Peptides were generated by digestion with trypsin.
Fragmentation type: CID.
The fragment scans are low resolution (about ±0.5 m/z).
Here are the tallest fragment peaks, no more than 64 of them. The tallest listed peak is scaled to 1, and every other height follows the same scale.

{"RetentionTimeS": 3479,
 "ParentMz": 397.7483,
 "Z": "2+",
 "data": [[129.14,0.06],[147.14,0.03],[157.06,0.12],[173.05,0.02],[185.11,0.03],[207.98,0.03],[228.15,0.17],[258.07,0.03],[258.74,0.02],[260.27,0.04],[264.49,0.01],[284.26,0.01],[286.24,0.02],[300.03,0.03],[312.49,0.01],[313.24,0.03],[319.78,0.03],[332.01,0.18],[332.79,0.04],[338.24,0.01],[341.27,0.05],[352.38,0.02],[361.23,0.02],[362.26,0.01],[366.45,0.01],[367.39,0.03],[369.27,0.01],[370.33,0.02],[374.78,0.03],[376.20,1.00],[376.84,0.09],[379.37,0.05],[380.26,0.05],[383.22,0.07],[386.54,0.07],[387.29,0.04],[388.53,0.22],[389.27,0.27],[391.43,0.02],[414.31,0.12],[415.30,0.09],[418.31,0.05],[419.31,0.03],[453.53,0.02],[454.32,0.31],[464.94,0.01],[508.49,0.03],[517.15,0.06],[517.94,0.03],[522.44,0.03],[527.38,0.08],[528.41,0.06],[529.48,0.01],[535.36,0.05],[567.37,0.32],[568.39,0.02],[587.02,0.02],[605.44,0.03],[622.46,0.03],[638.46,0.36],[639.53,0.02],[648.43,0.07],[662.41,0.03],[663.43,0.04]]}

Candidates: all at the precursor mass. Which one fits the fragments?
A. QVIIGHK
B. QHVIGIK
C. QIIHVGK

Answer: A
Matching the b and y ions to the spectrum gives 7 for A, 5 for B and 2 for C.

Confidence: 90%
Assignments: y1-H2O at 129.14, y1 at 147.14, b2 at 228.15, a3 at 313.24, p-H2O^2+ at 388.53, y4 at 454.32, y5 at 567.37, y5 M+1 at 568.39, b6 at 648.43